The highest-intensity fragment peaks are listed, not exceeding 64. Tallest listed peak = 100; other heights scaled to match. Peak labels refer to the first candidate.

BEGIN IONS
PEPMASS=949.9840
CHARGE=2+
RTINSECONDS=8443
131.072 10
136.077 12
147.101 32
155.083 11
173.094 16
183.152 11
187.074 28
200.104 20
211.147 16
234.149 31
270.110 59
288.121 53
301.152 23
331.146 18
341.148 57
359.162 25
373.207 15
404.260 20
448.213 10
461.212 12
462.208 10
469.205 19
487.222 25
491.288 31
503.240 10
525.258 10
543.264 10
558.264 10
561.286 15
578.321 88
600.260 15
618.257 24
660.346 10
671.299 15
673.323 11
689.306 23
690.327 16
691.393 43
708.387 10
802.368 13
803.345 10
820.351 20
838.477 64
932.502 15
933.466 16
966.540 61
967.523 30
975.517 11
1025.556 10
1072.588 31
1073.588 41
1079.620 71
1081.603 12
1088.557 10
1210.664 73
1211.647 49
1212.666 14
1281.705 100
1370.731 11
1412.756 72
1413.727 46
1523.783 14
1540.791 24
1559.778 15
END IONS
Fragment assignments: 234.149 = y2, 404.260 = y4, 491.288 = y5, 578.321 = y6, 691.393 = y7, 838.477 = y8, 966.540 = y9, 1079.620 = y10, 1210.664 = y11, 1281.705 = y12, 1412.756 = y13, 1540.791 = y14, 187.074 = b2, 288.121 = b3, 359.162 = b4, 487.222 = b5, 618.257 = b6, 689.306 = b7, 820.351 = b8, 561.286 = y6-NH3, 1523.783 = y14-NH3, 270.110 = b3-H2O, 341.148 = b4-H2O, 469.205 = b5-H2O, 600.260 = b6-H2O, 671.299 = b7-H2O, 155.083 = int. AT-H2O, 173.094 = int. AT, 200.104 = int. AQ, 301.152 = int. TAQ, 331.146 = int. AQM
First choice: DATAQMAMLQFISSGLSK
Estimated confidence: 99%
PTMs: none
Elemental formula: C81H135N21O27S2
Share of listed intensity explained: 68%
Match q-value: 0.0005
From protein: Aconitate hydratase, mitochondrial (ACO2, Q99798)
Position in protein: 100-117
Neutral mass: 1897.953 Da
Specificity: one end was not made by the enzyme

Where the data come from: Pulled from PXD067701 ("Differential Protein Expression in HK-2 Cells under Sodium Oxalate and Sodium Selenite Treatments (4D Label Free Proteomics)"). The sample is from Homo sapiens. Recorded for this sample: strain: HK-2; material: cells. Digestion: trypsin. The peptide ions were fragmented by HCD; the mass spectrometer was Q Exactive.